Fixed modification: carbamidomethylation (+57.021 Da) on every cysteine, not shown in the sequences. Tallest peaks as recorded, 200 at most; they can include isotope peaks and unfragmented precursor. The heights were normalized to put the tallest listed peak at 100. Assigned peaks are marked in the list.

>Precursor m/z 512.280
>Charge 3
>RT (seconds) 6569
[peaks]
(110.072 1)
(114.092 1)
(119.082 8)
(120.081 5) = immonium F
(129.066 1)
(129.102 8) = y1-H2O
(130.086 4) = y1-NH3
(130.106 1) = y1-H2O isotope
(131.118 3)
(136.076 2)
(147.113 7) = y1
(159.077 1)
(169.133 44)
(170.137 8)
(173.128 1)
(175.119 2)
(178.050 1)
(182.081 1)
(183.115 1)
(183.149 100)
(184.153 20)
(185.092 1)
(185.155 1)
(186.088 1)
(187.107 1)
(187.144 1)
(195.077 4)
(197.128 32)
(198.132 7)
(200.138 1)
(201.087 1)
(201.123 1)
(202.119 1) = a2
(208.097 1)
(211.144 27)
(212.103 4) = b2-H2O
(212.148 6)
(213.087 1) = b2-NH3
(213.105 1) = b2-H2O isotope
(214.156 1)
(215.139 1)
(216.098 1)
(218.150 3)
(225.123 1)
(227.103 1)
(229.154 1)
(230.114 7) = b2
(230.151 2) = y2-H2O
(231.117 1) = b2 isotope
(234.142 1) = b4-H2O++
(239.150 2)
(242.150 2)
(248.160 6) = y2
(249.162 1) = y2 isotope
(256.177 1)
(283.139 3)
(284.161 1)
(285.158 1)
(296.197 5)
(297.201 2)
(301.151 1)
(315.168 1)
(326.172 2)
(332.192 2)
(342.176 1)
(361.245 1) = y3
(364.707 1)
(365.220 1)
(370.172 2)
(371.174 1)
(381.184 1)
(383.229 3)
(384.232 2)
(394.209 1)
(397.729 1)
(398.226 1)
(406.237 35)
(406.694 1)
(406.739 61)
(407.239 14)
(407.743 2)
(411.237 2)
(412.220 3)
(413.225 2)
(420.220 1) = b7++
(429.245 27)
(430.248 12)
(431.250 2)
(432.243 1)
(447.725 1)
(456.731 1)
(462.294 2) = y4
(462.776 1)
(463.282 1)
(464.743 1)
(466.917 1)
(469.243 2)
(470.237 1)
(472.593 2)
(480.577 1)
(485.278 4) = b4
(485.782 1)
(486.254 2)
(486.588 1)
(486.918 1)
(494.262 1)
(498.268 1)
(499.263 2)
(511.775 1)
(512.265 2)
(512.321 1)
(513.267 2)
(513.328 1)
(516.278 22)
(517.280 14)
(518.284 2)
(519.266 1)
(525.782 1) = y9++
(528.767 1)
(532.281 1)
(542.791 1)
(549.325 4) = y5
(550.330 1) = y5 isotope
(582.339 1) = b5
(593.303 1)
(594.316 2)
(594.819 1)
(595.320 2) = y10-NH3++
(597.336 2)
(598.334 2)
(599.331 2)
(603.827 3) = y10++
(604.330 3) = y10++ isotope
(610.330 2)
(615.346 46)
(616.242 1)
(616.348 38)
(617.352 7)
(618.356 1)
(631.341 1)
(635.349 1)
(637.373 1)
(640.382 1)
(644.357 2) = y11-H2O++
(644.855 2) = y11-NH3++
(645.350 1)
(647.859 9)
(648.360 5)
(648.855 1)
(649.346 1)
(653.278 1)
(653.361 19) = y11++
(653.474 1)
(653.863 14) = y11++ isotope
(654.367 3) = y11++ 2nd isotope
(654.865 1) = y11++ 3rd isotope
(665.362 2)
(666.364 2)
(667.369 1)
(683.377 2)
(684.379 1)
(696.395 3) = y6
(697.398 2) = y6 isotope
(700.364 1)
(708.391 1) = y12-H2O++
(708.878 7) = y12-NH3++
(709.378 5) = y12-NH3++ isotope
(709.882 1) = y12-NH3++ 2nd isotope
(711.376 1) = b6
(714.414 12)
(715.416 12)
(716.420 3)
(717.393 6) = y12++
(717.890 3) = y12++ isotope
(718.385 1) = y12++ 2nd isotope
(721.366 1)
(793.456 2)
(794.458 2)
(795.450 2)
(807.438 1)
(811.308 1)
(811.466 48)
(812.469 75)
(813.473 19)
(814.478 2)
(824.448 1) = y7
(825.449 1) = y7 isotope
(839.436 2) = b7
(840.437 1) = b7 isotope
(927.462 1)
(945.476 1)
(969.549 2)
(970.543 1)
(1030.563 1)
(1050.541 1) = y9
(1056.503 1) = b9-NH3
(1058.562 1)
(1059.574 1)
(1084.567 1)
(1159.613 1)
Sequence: TQVRPEQFSTLTK
Conf.: 0.90
Molecular formula: C67H111N19O22 | Monoisotopic mass: 1533.8151 Da | Matched intensity: 14% | Bond coverage: 12 of 12 | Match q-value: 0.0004 | Stretches of unproven order: none

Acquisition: Peptides were generated by digestion with trypsin. These are HCD spectra acquired on Q Exactive.